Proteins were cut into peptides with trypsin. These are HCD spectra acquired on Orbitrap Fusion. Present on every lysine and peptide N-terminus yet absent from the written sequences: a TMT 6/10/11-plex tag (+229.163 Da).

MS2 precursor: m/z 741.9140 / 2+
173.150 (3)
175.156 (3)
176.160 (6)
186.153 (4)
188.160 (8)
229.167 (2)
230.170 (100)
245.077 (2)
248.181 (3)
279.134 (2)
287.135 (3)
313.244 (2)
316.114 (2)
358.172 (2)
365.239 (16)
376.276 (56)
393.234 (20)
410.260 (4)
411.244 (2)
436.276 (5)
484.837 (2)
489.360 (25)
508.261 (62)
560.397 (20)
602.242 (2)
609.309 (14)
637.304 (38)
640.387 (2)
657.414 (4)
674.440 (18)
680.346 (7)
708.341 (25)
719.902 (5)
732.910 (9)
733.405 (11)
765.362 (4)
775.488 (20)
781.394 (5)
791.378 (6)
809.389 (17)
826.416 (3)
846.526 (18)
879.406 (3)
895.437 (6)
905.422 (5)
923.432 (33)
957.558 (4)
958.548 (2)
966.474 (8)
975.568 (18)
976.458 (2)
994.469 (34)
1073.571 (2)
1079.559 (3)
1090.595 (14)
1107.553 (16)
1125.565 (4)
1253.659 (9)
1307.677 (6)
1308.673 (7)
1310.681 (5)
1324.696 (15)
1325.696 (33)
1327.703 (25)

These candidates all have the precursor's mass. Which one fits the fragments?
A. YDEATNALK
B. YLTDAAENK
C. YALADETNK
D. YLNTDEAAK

Answer: A, YDEATNALK. The b and y ion matches total 16 for A, 4 for B, 4 for C and 4 for D.

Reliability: 0.99
Peaks accounted for:
- 230.170: intact tag
- 245.077: internal DE
- 287.135: internal ATN
- 316.114: internal DEA
- 358.172: internal ATNA
- 365.239: a1+
- 376.276: y1+
- 393.234: b1+
- 489.360: y2+
- 508.261: b2+
- 560.397: y3+
- 609.309: a3+
- 637.304: b3+
- 657.414: y4-NH3+
- 674.440: y4+
- 680.346: a4+
- 708.341: b4+
- 732.910: precursor-H2O++
- 733.405: precursor-NH3++
- 775.488: y5+
- 781.394: a5+
- 791.378: b5-H2O+
- 809.389: b5+
- 846.526: y6+
- 895.437: a6+
- 905.422: b6-H2O+
- 923.432: b6+
- 957.558: y7-H2O+
- 958.548: y7-NH3+
- 966.474: a7+
- 975.568: y7+
- 976.458: b7-H2O+
- 994.469: b7+
- 1073.571: y8-NH3+
- 1079.559: a8+
- 1090.595: y8+
- 1107.553: b8+